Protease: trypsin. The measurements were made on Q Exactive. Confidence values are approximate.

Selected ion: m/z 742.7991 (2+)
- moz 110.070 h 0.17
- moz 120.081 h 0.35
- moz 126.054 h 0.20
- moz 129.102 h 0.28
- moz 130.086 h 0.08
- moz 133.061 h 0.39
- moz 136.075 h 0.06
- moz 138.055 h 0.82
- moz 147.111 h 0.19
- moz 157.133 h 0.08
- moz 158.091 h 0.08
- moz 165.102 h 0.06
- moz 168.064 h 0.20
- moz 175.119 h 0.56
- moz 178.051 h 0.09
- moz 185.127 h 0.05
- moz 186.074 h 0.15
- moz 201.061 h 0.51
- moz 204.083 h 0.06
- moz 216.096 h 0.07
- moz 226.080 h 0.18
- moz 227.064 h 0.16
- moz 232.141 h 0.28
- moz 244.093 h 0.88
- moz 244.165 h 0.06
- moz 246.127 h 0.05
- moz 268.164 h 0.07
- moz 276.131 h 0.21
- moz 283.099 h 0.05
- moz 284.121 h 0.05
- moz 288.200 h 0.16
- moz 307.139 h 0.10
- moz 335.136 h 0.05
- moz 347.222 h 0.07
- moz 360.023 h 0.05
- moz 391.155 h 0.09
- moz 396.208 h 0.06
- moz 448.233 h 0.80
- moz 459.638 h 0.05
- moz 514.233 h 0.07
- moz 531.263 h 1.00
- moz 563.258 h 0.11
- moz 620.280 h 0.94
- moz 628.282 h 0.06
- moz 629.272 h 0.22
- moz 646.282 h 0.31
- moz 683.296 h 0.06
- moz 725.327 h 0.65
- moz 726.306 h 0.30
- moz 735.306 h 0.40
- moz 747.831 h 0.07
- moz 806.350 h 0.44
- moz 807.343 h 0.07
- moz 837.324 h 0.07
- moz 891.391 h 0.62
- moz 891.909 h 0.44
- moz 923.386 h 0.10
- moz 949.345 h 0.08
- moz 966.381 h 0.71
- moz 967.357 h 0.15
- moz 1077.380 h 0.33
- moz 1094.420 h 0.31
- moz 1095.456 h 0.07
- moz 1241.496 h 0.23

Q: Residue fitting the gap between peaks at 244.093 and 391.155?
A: Spacing 147.062 -> phenylalanine (F), residue mass 147.068.

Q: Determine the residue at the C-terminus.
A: R = arginine.

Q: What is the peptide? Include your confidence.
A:
#1 DQFQC[Carbamidomethyl]ADGN[Deamidated]C[Carbamidomethyl]IR (99%)

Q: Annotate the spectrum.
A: immonium F (120.081), y1-NH3 (158.091), y1 (175.119), a2 (216.096), b2-H2O (226.080), b2-NH3 (227.064), b2 (244.093), internal-QF (276.131), y2 (288.200), b3 (391.155), y3 (448.233), y4 (563.258), y5 (620.280), y6 (735.306), y7 (806.350), y8-NH3 (949.345), y8 (966.381), y9 (1094.420), y10 (1241.496)

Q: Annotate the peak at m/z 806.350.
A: The ion y7 accounts for m/z 806.350: the last 7 residues (ADGNCIR), charge 1+.

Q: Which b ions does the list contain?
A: b2 and b3.

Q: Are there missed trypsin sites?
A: No missed cleavages.